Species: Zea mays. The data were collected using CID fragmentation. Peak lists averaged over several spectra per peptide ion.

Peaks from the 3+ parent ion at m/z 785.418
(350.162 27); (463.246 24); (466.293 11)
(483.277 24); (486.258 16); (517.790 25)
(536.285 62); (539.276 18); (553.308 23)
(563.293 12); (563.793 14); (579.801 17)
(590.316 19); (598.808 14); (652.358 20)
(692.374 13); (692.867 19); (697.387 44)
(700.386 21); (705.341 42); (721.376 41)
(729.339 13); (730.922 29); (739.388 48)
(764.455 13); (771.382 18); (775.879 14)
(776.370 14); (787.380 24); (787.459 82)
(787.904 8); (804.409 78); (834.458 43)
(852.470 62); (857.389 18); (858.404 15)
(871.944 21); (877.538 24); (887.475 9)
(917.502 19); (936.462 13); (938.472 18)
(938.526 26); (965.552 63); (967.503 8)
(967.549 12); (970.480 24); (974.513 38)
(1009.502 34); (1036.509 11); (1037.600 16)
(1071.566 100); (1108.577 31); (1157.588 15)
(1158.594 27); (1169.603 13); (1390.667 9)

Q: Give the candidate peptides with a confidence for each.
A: IPAEAGISIIC[+57.0215]ASPGIVDTNVTR
Certainty: 0.99

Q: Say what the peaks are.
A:
  590.32 y5
  705.34 y6
  804.41 y7
  974.51 y9
  1071.57 y10
  536.29 y10++
  1158.59 y11
  579.80 y11++
  539.28 b6
  652.36 b7
  739.39 b8
  852.47 b9
  965.55 b10
  787.38 y7-NH3
  721.38 b8-H2O
  834.46 b9-H2O

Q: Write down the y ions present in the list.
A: y5, y6, y7, y9, y10 and y11.

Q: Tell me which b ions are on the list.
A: b6, b7, b8, b9 and b10.